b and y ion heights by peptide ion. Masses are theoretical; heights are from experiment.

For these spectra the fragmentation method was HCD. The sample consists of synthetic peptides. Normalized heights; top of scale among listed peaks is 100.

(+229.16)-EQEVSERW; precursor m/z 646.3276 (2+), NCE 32
205.097/16.7 [y1] 359.213/41.7 [b1] 361.198/41.7 [y2] 487.271/25.0 [b2] 544.283/100.0 [b7^2+] 577.273/16.7 [y4]
616.314/100.0 [b3] 676.341/50.0 [y5] 715.382/75.0 [b4] 802.414/50.0 [b5] 805.384/16.7 [y6] 931.457/83.3 [b6]
933.442/58.3 [y7]

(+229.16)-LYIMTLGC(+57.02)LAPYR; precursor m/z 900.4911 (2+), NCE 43
175.119/50.0 [y1] 338.182/3.0 [y2] 343.254/100.0 [b1] 435.235/23.0 [y3] 506.318/61.0 [b2] 619.402/38.0 [b3]
750.442/20.0 [b4] 836.408/9.0 [y7] 851.490/21.0 [b5] 949.492/7.0 [y8] 964.574/4.0 [b6] 1021.595/8.0 [b7]
1050.540/5.0 [y9] 1181.581/11.0 [y10] 1294.665/5.0 [y11] 1457.728/5.0 [y12]

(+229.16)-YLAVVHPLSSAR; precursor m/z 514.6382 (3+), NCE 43
175.119/20.0 [y1] 246.156/3.0 [y2] 315.682/3.0 [y6^2+] 333.188/2.0 [y3] 384.212/1.0 [y7^2+] 393.234/21.0 [b1]
420.220/27.0 [y4] 456.779/2.0 [b6^2+] 506.318/35.0 [b2] 533.304/22.0 [y5] 577.355/100.0 [b3] 630.357/77.0 [y6]
676.423/76.0 [b4] 767.416/6.0 [y7] 775.492/19.0 [b5] 866.484/3.0 [y8]

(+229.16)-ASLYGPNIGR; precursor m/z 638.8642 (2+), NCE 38
175.119/100.0 [y1] 232.140/27.0 [y2] 301.207/79.0 [b1] 345.224/18.0 [y3] 388.239/81.0 [b2] 459.267/2.0 [y4]
501.323/76.0 [b3] 556.320/15.0 [y5] 613.342/37.0 [y6] 664.387/57.0 [b4] 721.408/70.0 [b5] 776.405/26.0 [y7]
818.461/1.0 [b6] 889.489/13.0 [y8] 932.504/38.0 [b7] 976.521/32.0 [y9] 1045.588/5.0 [b8] 1102.609/11.0 [b9]

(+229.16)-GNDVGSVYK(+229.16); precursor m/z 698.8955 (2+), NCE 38
287.192/10.0 [b1] 376.276/38.0 [y1] 401.235/11.0 [b2] 516.262/100.0 [b3] 539.339/34.0 [y2] 615.330/18.0 [b4]
638.407/9.0 [y3] 672.351/12.0 [b5] 725.440/9.0 [y4] 759.383/21.0 [b6] 782.461/27.0 [y5] 858.452/18.0 [b7]
881.529/29.0 [y6] 996.556/4.0 [y7] 1021.515/9.0 [b8] 1110.599/3.0 [y8]

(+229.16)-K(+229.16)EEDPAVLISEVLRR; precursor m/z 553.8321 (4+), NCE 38
175.119/26.7 [y1] 272.190/13.3 [y4^2+] 294.218/3.3 [b1^2+] 358.739/6.7 [b2^2+] 380.227/6.7 [y6^2+] 423.260/6.7 [b3^2+]
436.769/6.7 [y7^2+] 444.304/3.3 [y3] 480.774/100.0 [b4^2+] 493.311/6.7 [y8^2+] 529.300/6.7 [b5^2+] 543.373/3.3 [y4]
564.819/66.7 [b6^2+] 614.353/70.0 [b7^2+] 626.890/66.7 [y11^2+] 670.895/36.7 [b8^2+] 672.415/3.3 [y5] 680.070/16.7 [b14^3+]
727.437/3.3 [b9^2+] 759.447/13.3 [y6] 872.531/6.7 [y7]

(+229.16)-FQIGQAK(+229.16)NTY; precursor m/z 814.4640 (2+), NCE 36
377.239/55.0 [b1] 505.297/100.0 [b2] 616.382/23.0 [b7^2+] 618.381/31.0 [b3] 673.403/22.0 [b8^2+] 675.403/22.0 [b4]
723.927/6.0 [b9^2+] 754.430/29.0 [y4] 803.461/42.0 [b5] 825.467/29.0 [y5] 874.498/29.0 [b6] 953.525/12.0 [y6]
1010.547/63.0 [y7] 1123.631/30.0 [y8] 1251.689/20.0 [y9]

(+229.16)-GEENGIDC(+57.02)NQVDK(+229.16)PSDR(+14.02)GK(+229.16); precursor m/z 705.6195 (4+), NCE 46
287.192/18.0 [b1] 302.211/23.0 [y3^2+] 376.276/15.0 [y1] 416.234/42.0 [b2] 420.599/29.0 [y7^3+] 433.297/33.0 [y2]
451.766/22.0 [y6^2+] 545.277/55.0 [b3] 603.414/15.0 [y3] 630.395/34.0 [y7^2+] 659.320/45.0 [b4] 687.909/8.0 [y8^2+]
716.341/100.0 [b5] 829.425/18.0 [b6] 902.526/18.0 [y6] 944.452/34.0 [b7]